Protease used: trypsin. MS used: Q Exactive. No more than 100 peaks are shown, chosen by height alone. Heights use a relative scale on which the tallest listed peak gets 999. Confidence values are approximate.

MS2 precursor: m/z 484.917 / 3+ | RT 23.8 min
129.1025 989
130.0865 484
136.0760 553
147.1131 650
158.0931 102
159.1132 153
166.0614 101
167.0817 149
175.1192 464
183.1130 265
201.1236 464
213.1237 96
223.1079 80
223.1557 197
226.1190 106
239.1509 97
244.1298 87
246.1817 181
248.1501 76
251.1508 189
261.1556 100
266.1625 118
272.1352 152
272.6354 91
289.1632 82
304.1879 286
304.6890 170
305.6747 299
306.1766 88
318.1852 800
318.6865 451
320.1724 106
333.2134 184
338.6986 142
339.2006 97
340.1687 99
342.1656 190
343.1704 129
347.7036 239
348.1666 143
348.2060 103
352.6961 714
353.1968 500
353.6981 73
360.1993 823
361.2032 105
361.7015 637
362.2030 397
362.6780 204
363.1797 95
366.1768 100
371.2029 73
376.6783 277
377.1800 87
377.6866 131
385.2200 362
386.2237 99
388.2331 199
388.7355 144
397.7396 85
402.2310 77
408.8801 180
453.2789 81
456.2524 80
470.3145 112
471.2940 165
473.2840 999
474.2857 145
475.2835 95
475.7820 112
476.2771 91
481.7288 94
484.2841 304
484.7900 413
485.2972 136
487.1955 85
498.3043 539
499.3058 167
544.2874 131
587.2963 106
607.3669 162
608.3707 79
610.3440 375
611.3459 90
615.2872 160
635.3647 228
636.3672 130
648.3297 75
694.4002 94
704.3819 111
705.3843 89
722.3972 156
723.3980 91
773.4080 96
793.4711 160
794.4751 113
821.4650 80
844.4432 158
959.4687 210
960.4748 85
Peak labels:
- y_1 +R, 175.1192
- y_2 +N, 289.1632
- y_3 +A, 360.1993
- y_4 +I, 473.2840
- y_5 +H, 610.3440
- y_5^2, 305.6747
- y_6 +Y, 773.4080
- y_7 +A, 844.4432
- y_8 +D, 959.4687
- y_9^2 +K, 544.2874
- y_10^3 +H, 408.8801
- b_3 +EVH, 366.1768
- y_1-17, 158.0931
- y_2-17, 272.1352
- y_4-17, 456.2524
- b_3-18, 348.1666
- b_8-18^2, 481.7288
- a_2, 201.1236
- int. DAYH, 487.1955
- immonium Y, 136.0760
- y_5^2 isotope, 306.1766
- y_3 isotope, 361.2032
- y_4 isotope, 474.2857
- y_5 isotope, 611.3459
- y_8 isotope, 960.4748
Ranked matches:
  EVHKDAYHIANR (prob. 99%)
PTMs: none; Order not shown by the fragments: E1-V2
Likely also present: RVEIHSVK (2+, m/z 484.29): y_1 147.1131, y_2 246.1817, y_3 333.2134, b_3 385.2200, b_4 498.3043, b_5 635.3647, b_6 722.3972, b_7 821.4650